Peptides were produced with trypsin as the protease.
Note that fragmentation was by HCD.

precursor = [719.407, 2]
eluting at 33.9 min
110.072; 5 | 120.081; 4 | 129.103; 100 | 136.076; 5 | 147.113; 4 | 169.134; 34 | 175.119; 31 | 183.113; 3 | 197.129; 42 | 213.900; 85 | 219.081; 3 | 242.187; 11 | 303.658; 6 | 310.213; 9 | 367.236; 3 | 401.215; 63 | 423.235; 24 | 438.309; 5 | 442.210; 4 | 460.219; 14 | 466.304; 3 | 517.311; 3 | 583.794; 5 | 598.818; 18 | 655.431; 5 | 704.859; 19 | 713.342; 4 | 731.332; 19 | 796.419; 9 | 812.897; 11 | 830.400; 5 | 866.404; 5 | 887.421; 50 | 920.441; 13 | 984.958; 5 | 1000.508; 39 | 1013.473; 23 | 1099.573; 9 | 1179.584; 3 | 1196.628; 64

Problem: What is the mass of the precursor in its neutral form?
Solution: Mass (neutral) 1436.799 Da, computed as (m/z − 1.00728) × 2.

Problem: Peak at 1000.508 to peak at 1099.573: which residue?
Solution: The spacing of 99.065 matches valine (V), whose residue mass is 99.068.

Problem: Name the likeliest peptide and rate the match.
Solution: LKPVIGVNTDPER
Posterior probability: 99%

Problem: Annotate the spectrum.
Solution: 169.134 is int(PV-CO), 175.119 is y1, 197.129 is int(PV), 242.187 is b2, 310.213 is int(PVI), 367.236 is int(PVIG), 401.215 is y3, 438.309 is b4, 466.304 is int(PVIGV), 598.818 is y11++, 731.332 is y6, 830.400 is y7, 887.421 is y8, 1000.508 is y9, 1099.573 is y10, 1196.628 is y11

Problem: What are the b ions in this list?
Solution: b2 and b4.